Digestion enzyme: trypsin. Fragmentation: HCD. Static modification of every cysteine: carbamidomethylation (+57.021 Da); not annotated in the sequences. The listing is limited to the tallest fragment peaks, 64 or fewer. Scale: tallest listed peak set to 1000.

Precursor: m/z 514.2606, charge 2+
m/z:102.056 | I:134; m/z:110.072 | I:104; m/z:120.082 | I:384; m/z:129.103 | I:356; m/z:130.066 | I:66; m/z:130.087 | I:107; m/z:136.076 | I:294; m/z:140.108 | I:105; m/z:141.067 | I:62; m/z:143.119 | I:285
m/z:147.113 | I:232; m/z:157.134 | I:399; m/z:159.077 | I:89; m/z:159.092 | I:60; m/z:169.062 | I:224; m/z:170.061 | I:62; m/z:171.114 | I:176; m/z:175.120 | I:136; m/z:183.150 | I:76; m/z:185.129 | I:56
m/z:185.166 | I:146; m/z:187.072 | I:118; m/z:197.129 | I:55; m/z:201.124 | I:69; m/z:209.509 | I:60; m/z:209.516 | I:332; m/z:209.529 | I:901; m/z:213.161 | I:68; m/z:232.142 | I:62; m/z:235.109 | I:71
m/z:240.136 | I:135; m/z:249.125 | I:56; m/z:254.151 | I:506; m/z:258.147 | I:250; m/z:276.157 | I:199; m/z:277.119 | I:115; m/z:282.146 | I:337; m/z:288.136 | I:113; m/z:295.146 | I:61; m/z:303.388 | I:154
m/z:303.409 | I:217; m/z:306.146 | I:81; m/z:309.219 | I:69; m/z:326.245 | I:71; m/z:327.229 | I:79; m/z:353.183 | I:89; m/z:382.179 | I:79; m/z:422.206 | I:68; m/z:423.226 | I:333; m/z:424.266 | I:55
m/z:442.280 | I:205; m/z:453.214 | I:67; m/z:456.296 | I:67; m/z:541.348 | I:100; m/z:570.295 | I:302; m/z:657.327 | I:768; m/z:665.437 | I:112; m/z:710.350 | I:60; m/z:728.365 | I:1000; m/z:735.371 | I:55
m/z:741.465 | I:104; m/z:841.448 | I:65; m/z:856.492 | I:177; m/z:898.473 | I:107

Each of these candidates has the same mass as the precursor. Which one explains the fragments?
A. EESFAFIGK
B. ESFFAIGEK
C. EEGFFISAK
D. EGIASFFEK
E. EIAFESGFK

Option D, EGIASFFEK. Matched b and y ions per candidate: 2 for A, 3 for B, 2 for C, 9 for D and 2 for E.

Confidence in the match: firm, 99%
Fragment assignments:
728.365	y6
657.327	y5
157.134	internal IA-CO
120.082	immonium F
129.103	y1-H2O
282.146	b3-H2O
423.226	y3
570.295	y4
143.119	internal GI-CO
258.147	y2-H2O
147.113	y1
169.062	b2-H2O
276.157	y2
171.114	internal GI
102.056	a1
187.072	b2
277.119	internal FE
288.136	internal ASF-H2O
898.473	y8
130.087	y1-NH3
353.183	b4-H2O
159.077	a2
306.146	internal ASF
382.179	internal SFF
235.109	internal SF
453.214	internal ASFF
841.448	y7
295.146	internal FF
710.350	y6-H2O
249.125	internal FE-CO
185.129	internal IA